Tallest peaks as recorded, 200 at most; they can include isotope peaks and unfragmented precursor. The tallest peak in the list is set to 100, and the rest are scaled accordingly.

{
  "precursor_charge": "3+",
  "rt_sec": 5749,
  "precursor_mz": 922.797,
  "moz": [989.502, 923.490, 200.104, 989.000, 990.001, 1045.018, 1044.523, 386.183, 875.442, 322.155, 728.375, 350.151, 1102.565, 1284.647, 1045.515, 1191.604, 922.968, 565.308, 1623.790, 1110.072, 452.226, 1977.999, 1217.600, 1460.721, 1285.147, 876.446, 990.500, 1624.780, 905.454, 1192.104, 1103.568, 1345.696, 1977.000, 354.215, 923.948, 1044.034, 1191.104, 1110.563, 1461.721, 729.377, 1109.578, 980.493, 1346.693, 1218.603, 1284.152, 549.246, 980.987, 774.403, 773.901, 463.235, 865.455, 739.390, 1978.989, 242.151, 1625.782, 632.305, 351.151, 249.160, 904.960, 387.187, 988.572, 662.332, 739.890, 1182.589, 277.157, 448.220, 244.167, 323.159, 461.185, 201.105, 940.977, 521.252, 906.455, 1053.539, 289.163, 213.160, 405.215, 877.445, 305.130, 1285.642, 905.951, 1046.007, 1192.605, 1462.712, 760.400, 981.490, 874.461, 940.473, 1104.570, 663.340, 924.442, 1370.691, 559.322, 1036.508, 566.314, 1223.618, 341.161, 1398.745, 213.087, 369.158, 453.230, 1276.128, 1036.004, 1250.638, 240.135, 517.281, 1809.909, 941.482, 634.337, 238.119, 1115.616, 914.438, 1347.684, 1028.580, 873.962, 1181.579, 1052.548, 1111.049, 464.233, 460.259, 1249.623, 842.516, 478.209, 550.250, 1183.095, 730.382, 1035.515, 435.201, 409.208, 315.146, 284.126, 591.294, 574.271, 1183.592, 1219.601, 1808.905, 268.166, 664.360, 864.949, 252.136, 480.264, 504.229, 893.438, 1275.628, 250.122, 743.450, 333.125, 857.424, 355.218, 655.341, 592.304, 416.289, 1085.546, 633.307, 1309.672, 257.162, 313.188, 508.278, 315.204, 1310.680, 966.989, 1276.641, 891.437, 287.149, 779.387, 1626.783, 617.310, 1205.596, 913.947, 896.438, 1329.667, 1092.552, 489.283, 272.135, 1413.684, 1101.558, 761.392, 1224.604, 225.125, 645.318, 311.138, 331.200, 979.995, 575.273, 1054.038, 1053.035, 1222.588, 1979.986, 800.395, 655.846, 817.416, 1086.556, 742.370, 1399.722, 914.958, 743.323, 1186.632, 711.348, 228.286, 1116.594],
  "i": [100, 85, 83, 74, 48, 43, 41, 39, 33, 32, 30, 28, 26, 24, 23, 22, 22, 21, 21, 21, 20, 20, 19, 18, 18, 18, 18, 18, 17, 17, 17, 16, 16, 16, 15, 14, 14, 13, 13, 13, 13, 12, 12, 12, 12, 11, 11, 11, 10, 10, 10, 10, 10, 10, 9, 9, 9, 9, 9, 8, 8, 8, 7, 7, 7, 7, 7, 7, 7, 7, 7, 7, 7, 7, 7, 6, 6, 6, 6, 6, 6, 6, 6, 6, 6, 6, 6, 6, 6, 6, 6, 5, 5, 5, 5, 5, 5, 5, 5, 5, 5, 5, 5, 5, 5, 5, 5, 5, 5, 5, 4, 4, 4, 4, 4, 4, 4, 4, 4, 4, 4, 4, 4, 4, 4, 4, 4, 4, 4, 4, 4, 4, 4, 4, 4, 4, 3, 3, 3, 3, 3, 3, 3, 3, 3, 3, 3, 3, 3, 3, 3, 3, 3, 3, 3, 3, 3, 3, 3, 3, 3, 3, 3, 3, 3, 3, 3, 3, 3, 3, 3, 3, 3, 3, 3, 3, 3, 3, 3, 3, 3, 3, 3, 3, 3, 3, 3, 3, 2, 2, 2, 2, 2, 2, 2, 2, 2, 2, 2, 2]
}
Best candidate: AQWYLQPAK[Carbamidomethyl]YDKDNLFYIYNR - 90%
Modifications: carbamidomethylation on K9
Molecular formula: C131H184N32O35
Monoisotopic mass: 2765.3602 Da
Matched intensity: 72%
Backbone bonds with an ion: 17 of 20
Ions assigned: 200.10 b2, 201.11 b2 iso1, 242.15 int LQ, 249.16 int YL-CO, 257.16 int AK[Carbamidomethyl], 272.14 y2-NH3, 277.16 int YL, 287.15 int QW-CO, 289.16 y2, 311.14 int FY, 315.15 int QW, 322.16 int WY-CO, 323.16 int WY-CO iso1, 350.15 int WY, 351.15 int WY iso1, 354.22 int PAK[Carbamidomethyl], 355.22 int PAK[Carbamidomethyl] iso1, 369.16 b3-NH3, 386.18 b3, 387.19 b3 iso1, 405.22 int YLQ, 435.20 y3-NH3, 452.23 y3, 453.23 y3 iso1, 463.24 int WYL, 478.21 int QWY, 517.28 int PAK[Carbamidomethyl]Y, 521.25 a4, 549.25 b4, 550.25 b4 iso1, 565.31 y4, 566.31 y4 iso1, 591.29 int QWYL, 632.31 int PAK[Carbamidomethyl]YD, 633.31 int PAK[Carbamidomethyl]YD iso1, 634.34 a5, 662.33 b5, 663.34 b5 iso1, 711.35 b11 2+, 728.38 y5, 729.38 y5 iso1, 730.38 y5 iso2, 760.40 int PAK[Carbamidomethyl]YDK, 875.44 y6, 876.45 y6 iso1, 877.45 y6 iso2, 896.44 y13-NH3 2+, 904.96 y13 2+, 905.45 y13 2+ iso1, 905.95 y13 2+ iso2, 906.46 y13 2+ iso3, 940.47 y14 2+, 940.98 y14 2+ iso1, 941.48 y14 2+ iso2, 980.00 y15-H2O 2+, 980.49 y15-NH3 2+, 980.99 y15-NH3 2+ iso1, 981.49 y15-NH3 2+ iso2, 989.00 y15 2+, 989.50 y15 2+ iso1, 990.00 y15 2+ iso2, 990.50 y15 2+ iso3, 1044.03 y16-H2O 2+, 1044.52 y16-NH3 2+, 1045.02 y16-NH3 2+ iso1, 1045.52 y16-NH3 2+ iso2, 1053.04 y16 2+, 1085.55 y8-NH3, 1086.56 y8-NH3 iso1, 1102.57 y8, 1103.57 y8 iso1, 1104.57 y8 iso2, 1109.58 y17 2+, 1110.07 y17 2+ iso1, 1182.59 y18-NH3 2+, 1183.10 y18-NH3 2+ iso1, 1183.59 y18-NH3 2+ iso2, 1191.10 y18 2+, 1191.60 y18 2+ iso1, 1192.10 y18 2+ iso2, 1192.61 y18 2+ iso3, 1217.60 y9, 1218.60 y9 iso1, 1219.60 y9 iso2, 1275.63 y19-NH3 2+, 1276.13 y19-NH3 2+ iso1, 1284.15 y19 2+, 1284.65 y19 2+ iso1, 1285.15 y19 2+ iso2, 1285.64 y19 2+ iso3, 1345.70 y10, 1346.69 y10 iso1, 1460.72 y11, 1461.72 y11 iso1, 1462.71 y11 iso2, 1623.79 y12, 1808.91 y13, 1809.91 y13 iso1, 1977.00 y15, 1978.00 y15 iso1, 1978.99 y15 iso2, 1979.99 y15 iso3

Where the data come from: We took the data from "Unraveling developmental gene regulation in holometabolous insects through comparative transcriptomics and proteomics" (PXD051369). Taxonomy: Bombyx mori. Conditions of this sample: material: whole animal; time: pupa, day 3 post-pupation; stage: pupa. The digestion used trypsin. Spectra were recorded on Orbitrap Exploris 480 using HCD fragmentation.